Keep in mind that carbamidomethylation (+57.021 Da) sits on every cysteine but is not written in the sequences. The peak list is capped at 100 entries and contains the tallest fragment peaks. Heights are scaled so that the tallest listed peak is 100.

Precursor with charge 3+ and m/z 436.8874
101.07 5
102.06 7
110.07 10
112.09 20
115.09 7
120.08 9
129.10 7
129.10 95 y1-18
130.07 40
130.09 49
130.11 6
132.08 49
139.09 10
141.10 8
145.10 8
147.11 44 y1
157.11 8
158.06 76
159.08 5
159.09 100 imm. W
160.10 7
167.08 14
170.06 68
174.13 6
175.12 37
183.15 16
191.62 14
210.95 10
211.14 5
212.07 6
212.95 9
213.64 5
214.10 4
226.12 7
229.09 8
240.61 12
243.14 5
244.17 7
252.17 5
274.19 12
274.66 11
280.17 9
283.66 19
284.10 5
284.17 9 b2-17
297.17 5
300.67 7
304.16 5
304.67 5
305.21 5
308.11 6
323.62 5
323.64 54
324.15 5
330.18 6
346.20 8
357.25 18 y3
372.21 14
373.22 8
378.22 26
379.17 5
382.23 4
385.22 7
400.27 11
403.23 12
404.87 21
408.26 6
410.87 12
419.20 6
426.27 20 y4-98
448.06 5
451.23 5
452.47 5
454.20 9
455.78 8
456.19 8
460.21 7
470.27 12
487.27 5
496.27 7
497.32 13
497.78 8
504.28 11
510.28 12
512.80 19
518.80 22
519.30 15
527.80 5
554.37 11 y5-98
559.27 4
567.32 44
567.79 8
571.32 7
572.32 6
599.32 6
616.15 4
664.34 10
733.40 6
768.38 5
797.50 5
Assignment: WNNNKKS(+79.97)PIK - 99%
Calculated monoisotopic mass: 1307.6387 Da; Mass error: +1.2 ppm; Intensity explained: 20%; Bonds covered: 2 of 9; Source protein: Deoxynucleotidyltransferase terminal-interacting protein 2 (DNTTIP2, Q5QJE6); Order not shown by the fragments: W1-S7, P8-I9

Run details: Organism(s): Homo sapiens. Sample details: material: cultured cells (cell line). The instrument used was Q Exactive HF. Fragment tolerance: 0.5 m/z.